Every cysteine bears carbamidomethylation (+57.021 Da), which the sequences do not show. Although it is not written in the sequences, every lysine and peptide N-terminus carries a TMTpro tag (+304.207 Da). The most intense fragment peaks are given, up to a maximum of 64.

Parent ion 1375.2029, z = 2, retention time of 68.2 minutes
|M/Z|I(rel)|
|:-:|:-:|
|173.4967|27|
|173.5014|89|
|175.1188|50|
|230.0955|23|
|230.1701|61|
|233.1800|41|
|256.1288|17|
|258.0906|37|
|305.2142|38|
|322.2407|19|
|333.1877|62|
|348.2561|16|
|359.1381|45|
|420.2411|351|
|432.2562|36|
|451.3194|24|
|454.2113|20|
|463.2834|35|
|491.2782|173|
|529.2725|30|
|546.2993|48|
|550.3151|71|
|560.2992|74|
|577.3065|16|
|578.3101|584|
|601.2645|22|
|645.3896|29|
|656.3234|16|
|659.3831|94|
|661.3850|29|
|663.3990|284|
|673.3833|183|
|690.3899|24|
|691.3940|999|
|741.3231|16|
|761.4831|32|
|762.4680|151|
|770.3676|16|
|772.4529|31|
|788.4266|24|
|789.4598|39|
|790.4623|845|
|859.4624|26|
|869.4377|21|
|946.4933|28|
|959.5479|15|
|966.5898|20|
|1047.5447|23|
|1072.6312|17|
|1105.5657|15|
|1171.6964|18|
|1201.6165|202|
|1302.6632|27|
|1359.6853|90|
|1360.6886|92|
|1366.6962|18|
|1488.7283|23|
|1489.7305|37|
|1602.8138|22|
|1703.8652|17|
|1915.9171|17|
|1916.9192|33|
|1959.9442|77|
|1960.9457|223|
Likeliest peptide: DASLVPCTLEGTPGTSAELNVGTR (99%)
Mods: only the fixed ones | Molecular formula: C109[13C]7H194N30[15N]2O42S | Mass error: -0.4 ppm | Bonds covered: 18 of 23 | Measured neutral mass: 2748.391 Da | Residues the ladder does not order: P6-C7, T8-L9, P13-T15, G22-T23
Marked peaks:
mz,ion
175.12,y1
333.19,y3
432.26,y4
546.30,y5
659.38,y6
788.43,y7
859.46,y8
946.49,y9
1201.62,y12
1302.66,y13
1359.69,y14
1488.73,y15
1959.94,y19
420.24,b1
491.28,b2
578.31,b3
691.39,b4
790.46,b5
1047.54,b7
529.27,y5-NH3
560.30,b3-H2O
673.38,b4-H2O
772.45,b5-H2O
463.28,a2
550.32,a3
663.40,a4
762.47,a5
1366.70,precursor-NH3++
230.10,PC-CO internal
256.13,GTP internal
258.09,PC internal
359.14,PCT internal
601.26,PCTLE internal
305.21,whole tag
1360.69,y14 isotope
1489.73,y15 isotope

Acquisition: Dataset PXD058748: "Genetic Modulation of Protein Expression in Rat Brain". Sample species: Rattus norvegicus. Conditions of this sample: material: whole brain. The digest was prepared with trypsin. Note that the data were acquired on Orbitrap Fusion with HCD fragmentation.